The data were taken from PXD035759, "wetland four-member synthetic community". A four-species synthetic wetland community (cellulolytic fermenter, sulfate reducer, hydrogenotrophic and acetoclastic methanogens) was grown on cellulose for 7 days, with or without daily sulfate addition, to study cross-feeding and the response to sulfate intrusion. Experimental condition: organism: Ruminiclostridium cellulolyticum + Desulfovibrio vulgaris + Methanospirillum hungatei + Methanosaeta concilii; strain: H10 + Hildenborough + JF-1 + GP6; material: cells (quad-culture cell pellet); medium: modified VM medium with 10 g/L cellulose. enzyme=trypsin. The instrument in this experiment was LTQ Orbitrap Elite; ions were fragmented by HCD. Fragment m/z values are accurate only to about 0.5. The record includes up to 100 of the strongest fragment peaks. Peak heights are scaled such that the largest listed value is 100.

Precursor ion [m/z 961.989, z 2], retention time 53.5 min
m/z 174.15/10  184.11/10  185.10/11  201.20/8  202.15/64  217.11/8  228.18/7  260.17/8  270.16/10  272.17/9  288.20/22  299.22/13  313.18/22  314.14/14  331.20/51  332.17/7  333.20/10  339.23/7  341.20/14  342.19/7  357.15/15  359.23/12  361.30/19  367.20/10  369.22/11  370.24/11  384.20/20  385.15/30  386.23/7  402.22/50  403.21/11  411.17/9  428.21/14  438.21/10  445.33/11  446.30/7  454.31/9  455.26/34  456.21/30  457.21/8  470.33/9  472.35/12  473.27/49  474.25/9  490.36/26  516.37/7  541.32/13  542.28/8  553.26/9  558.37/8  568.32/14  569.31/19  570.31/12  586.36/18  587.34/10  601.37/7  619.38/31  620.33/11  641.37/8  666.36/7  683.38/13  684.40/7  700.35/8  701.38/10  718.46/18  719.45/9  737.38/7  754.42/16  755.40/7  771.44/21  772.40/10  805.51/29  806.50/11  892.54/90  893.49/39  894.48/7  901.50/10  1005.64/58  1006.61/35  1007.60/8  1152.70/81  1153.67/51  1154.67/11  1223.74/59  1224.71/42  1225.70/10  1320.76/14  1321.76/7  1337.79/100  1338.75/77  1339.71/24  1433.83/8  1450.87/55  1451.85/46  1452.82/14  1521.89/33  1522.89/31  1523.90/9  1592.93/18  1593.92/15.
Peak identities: y2 +LK = 260.17 | y3 +T = 361.30 | y4 +E = 490.36 | y5 +E = 619.38 | y6 +V = 718.46 | y7 +S = 805.51 | y8 +S = 892.54 | y9 +I = 1005.64 | y10 +F = 1152.70 | y11 +A = 1223.74 | y12 +N = 1337.79 | y13 +L = 1450.87 | y14 +A = 1521.89 | y15 +A = 1592.93 | b2 +NS = 202.15 | b3 +E = 331.20 | b4 +A = 402.22 | b5 +A = 473.27 | b6 +L = 586.36 | b7 +N = 700.35 | b8 +A = 771.44 | y4-H2O = 472.35 | y5-H2O = 601.37 | y12-NH3 = 1320.76 | b2-H2O = 184.11 | b2-NH3 = 185.10 | b3-H2O = 313.18 | b4-H2O = 384.20 | b4-NH3 = 385.15 | b5-H2O = 455.26 | b6-H2O = 568.32 | b6-NH3 = 569.31 | b7-NH3 = 683.38 | b8-NH3 = 754.42 | b9-NH3 = 901.50 | a2 = 174.15 | a5 = 445.33 | a6 = 558.37 | b14 or y13-NH3 = 1433.83 | b4-NH3 isotope = 386.23 | b4 isotope = 403.21 | b5 isotope = 474.25 | y5 isotope = 620.33 | b7-NH3 isotope = 684.40 | y6 isotope = 719.45 | b8-NH3 isotope = 755.40 | b8 isotope = 772.40 | y7 isotope = 806.50 | y8 isotope = 893.49 | y9 isotope = 1006.61 | y10 isotope = 1153.67 | y11 isotope = 1224.71 | y12-NH3 isotope = 1321.76 | y12 isotope = 1338.75 | y13 isotope = 1451.85 | y14 isotope = 1522.89 | y15 isotope = 1593.92
Rank 1: NSEAALNAFISSVEETLK
Conf.: almost certain, 99%
Molecular formula: C83H135N21O31 | Calculated mass: 1921.9633 Da | Backbone bonds with an ion: 15 of 17 | Protein's organism: Ruminiclostridium cellulolyticum